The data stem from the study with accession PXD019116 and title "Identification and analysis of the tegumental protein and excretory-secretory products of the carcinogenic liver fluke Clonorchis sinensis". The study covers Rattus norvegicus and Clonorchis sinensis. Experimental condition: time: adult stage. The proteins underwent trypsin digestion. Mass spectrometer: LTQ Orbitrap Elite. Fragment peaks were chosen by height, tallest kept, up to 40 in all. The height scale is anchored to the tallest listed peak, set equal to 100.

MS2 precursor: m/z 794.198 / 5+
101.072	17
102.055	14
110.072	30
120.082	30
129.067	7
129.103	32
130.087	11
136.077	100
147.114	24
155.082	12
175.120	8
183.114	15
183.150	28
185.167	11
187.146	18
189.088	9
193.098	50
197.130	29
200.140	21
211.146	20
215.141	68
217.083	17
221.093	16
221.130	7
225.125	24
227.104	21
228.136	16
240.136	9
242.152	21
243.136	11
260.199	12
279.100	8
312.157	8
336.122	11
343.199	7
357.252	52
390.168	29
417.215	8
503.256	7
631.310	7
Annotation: 101.072 (Q immonium) | 102.055 (a1) | 110.072 (H immonium) | 120.082 (F immonium) | 129.103 (y1-H2O) | 130.087 (y1-NH3) | 136.077 (Y immonium) | 147.114 (y1) | 155.082 (int. GP) | 183.150 (int. PL-CO) | 189.088 (int. DT-CO) | 193.098 (int. GY-CO) | 200.140 (int. QV-CO) | 211.146 (int. PL) | 215.141 (a2) | 217.083 (int. DT) | 221.093 (int. GY) | 225.125 (b2-H2O) | 228.136 (int. QV) | 242.152 (int. LQ) | 243.136 (b2) | 260.199 (y2) | 279.100 (int. YD) | 336.122 (int. GYD) | 343.199 (int. TLQ) | 357.252 (y3) | 417.215 (y10 3+)
Peptide: ELGYDTLQVLNGPLEKEEEFHEFKDFC(+57.02)DNLPLK, probability 60%
Measured neutral mass: 3965.954 Da